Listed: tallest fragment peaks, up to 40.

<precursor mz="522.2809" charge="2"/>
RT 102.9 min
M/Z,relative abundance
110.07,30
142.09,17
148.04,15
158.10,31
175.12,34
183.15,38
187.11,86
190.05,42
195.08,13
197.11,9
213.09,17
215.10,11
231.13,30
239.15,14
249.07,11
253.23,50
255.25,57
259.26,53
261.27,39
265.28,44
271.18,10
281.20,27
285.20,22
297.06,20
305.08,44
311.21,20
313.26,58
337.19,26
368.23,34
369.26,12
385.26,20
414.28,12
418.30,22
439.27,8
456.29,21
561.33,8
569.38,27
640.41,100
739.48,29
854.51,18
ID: [Acetyl]-M[Oxidation]DVALAPLR (99%)
Calculated mass: 1042.5481 Da
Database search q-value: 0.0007
Protein match: PRA1 family protein (Arl6ip5, G3GS61)
Measured neutral mass: 1042.547 Da
Fragment matches:
175.12 y1
385.26 y3
456.29 y4
569.38 y5
640.41 y6
739.48 y7
854.51 y8
190.05 b1
305.08 b2
271.18 y2-NH3
368.23 y3-NH3
439.27 y4-NH3

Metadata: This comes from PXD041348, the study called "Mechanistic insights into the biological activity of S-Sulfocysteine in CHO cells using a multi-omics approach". Species sampled: Cricetulus griseus. Recorded for this sample: run type: fraction series; strain: CHO-K1 GS; material: cells; extract: tryptic peptides, high pH reversed-phase fraction; fraction: fraction 2. Cleavage enzyme: trypsin. Acquired on timsTOF Pro.